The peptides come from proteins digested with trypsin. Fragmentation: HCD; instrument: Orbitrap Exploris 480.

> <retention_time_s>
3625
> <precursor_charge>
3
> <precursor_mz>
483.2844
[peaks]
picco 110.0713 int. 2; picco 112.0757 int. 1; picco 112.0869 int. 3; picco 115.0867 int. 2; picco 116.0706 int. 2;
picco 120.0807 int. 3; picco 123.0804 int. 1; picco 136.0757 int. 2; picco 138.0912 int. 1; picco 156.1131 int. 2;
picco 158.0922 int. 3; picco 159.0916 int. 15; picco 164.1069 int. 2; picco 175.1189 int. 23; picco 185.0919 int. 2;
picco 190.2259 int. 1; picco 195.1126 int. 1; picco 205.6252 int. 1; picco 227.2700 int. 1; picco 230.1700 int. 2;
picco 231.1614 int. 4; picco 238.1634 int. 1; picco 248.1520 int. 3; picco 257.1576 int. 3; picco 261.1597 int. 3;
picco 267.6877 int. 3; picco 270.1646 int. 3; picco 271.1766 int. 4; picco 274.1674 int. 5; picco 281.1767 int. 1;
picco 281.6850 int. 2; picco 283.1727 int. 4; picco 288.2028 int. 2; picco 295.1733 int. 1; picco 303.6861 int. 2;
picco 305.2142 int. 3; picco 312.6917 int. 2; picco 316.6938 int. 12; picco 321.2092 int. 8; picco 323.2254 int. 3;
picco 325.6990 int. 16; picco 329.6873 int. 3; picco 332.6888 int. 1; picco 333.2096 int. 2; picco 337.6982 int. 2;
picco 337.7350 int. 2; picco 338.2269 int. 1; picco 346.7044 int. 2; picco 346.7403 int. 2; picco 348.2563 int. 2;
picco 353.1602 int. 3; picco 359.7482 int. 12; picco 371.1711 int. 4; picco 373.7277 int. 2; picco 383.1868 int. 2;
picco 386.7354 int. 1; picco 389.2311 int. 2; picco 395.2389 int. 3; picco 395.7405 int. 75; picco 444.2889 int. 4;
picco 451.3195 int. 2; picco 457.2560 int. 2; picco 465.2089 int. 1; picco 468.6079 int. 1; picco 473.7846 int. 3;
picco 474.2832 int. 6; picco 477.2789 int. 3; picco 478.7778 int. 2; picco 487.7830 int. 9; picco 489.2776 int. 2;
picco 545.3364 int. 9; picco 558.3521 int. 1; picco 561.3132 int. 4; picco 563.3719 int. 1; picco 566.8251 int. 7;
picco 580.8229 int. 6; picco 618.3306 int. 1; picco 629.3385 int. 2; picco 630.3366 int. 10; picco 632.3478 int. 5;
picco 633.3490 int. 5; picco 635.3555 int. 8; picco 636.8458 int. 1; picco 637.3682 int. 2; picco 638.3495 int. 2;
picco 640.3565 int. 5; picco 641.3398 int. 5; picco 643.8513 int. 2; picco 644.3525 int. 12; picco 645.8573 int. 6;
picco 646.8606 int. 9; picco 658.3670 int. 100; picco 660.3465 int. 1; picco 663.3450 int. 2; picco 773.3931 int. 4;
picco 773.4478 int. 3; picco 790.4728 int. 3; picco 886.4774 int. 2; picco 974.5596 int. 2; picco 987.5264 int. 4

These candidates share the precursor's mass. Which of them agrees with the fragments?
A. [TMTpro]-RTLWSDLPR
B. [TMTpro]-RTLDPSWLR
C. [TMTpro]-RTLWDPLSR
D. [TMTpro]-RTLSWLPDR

The answer is B. The b and y ion matches total 8 for A, 18 for B, 8 for C and 8 for D.

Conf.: secure, 99%
Ions assigned: y5 at 658.3670, b4^2 at 395.7405, y1 at 175.1189, W immonium at 159.0916, b2-NH3 at 545.3364, b6^2 at 487.7830, y3 at 474.2832, b7^2 at 580.8229, y5-NH3 at 641.3398, y5-H2O at 640.3565, y4 at 561.3132, y8 at 987.5264, y2-NH3 at 271.1766, b1^2 at 231.1614, internal PSW at 371.1711, y6 at 773.3931, cleaved tag at 305.2142, y1-NH3 at 158.0922, internal PSW-H2O at 353.1602, R-NH3 immonium at 112.0869, y5^2 at 329.6873, b4 at 790.4728, precursor-H2O^3 at 477.2789, b4-NH3 at 773.4478, b6 at 974.5596, y2 at 288.2028, b2^2 at 281.6850, b8^2 at 637.3682, b6-H2O^2 at 478.7778, internal PS at 185.0919, y3-NH3 at 457.2560, y7 at 886.4774, b4-H2O^2 at 386.7354, b3^2 at 338.2269